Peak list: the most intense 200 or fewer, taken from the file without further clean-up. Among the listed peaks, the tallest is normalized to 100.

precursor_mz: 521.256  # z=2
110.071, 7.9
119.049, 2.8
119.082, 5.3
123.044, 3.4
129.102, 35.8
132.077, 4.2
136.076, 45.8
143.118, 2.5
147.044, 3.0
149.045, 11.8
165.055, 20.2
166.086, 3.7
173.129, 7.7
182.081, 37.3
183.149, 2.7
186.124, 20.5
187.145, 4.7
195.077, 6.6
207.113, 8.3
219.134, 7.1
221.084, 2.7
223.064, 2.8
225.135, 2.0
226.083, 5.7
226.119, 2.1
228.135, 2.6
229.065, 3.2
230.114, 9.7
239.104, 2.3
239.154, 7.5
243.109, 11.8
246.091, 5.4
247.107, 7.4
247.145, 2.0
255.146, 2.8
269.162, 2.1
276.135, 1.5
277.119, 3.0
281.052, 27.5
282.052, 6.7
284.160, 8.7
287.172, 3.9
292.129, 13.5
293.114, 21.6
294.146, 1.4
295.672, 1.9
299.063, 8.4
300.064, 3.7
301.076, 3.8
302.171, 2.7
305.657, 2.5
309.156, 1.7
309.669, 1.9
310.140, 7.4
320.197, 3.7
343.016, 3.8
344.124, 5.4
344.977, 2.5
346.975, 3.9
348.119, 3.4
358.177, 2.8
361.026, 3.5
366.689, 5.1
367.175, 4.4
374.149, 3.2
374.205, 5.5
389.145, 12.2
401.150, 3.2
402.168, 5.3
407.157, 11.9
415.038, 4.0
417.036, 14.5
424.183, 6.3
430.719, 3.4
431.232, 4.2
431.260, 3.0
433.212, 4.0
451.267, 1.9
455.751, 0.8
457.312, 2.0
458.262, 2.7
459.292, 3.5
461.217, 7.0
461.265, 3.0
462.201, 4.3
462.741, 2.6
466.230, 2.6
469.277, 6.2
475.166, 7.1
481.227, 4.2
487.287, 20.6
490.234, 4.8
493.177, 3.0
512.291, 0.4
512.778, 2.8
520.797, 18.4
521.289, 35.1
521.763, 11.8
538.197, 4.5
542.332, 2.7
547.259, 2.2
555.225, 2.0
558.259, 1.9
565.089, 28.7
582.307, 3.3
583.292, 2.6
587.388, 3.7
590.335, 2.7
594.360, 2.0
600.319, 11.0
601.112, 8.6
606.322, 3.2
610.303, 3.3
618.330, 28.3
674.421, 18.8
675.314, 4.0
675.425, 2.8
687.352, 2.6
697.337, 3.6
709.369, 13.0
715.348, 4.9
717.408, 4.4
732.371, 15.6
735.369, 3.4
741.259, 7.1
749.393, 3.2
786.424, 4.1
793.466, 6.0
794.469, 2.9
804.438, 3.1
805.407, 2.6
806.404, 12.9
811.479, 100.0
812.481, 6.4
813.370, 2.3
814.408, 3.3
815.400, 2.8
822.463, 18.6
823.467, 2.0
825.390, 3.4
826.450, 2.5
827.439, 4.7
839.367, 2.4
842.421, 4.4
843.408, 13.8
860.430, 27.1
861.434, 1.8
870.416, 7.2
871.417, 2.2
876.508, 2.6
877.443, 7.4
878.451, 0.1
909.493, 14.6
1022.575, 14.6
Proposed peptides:
- GKTSLMNQY, confident, 99%
Modifications: none | Molecular formula: C44H72N12O15S | Calculated mass: 1040.4961 Da | Intensity explained: 30% | From protein: Ras-related protein Rab-7a (RAB7A, P51149) | Residues: 20-28 | Species: Homo sapiens
Peak assignments:
- 136.08: imm Y
- 182.08: y1
- 186.12: b2
- 269.16: b3-H2O
- 284.16: int. TSL-H2O
- 287.17: b3
- 292.13: y2-H2O
- 293.11: y2-NH3
- 302.17: int. TSL
- 309.67: b6++
- 310.14: y2
- 358.18: b7-NH3++
- 366.69: b7++
- 374.15: int. MNQ
- 374.21: b4
- 407.16: y3-NH3
- 424.18: y3
- 430.72: b8++
- 433.21: int. TSLM
- 459.29: a5
- 469.28: b5-H2O
- 487.29: b5
- 538.20: y4-NH3
- 555.23: y4
- 590.34: a6
- 600.32: b6-H2O
- 618.33: b6
- 715.35: b7-NH3
- 732.37: b7
- 839.37: y7-NH3
- 842.42: b8-H2O
- 843.41: b8-NH3
- 860.43: b8
- 861.43: b8 13C
Probable co-eluting peptide: TQHSRVLSL [z=2] - y2 219.13, b2 230.11, b3 367.18, y5 587.39, b5 610.30, y6 674.42, y7 811.48, b7 822.46, b8 909.49

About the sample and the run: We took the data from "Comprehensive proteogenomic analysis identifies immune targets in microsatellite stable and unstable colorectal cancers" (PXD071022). Sample source (organism): Homo sapiens. The sample: material: primary tumor tissue (colon); clinical group: colorectal adenocarcinoma; extract: HLA class I peptides (W6/32 immunoprecipitation). No digest: the peptides were measured without adding a protease. Acquired on Orbitrap Ascend.